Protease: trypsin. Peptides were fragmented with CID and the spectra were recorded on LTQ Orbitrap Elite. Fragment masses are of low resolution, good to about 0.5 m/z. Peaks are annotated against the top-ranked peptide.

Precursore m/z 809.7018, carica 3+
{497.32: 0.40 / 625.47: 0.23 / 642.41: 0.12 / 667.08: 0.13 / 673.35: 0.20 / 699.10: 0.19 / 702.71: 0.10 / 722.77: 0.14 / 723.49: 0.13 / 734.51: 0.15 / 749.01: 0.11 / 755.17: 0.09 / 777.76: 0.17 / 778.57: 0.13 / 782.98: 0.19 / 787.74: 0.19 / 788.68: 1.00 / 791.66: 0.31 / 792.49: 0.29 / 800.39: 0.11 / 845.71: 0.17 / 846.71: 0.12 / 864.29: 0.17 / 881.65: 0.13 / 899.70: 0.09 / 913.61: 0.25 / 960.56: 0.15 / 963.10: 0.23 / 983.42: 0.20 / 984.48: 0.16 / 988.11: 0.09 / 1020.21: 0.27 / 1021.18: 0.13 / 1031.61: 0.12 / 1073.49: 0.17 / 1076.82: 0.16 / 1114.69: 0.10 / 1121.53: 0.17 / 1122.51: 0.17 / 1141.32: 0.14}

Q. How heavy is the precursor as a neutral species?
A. 2426.084 Da, which is the difference m/z − 1.00728 multiplied by 3.

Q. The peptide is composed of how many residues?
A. It has 21 residues.

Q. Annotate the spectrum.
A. 845.71 (y8); 960.56 (y9); 1031.61 (y10); 722.77 (y13^2+); 673.35 (b6); 983.42 (b8); 625.47 (b10^2+); 699.10 (b11^2+); 734.51 (b12^2+); 791.66 (b13^2+); 864.29 (b15^2+); 913.61 (b16^2+); 963.10 (b17^2+); 1020.21 (b18^2+); 1141.32 (b20^2+); 782.98 (b13-H2O^2+); 1076.82 (b19^2+ or y19-H2O^2+); 846.71 (y8 M+1); 984.48 (b8 M+1)

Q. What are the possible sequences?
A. TREGNDFYHEM(+15.99)ADSGVVNLEK
Confidence: 0.99
Lower-ranked matches: n/a

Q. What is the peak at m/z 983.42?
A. That peak, m/z 983.42, is b8: the first 8 residues (TREGNDFY), charge 1+.

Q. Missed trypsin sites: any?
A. 1 missed, following R2.

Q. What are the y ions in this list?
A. y8, y9, y10 and y13.

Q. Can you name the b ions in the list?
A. b6, b8, b10, b11, b12, b13, b15, b16, b17, b18 and b20.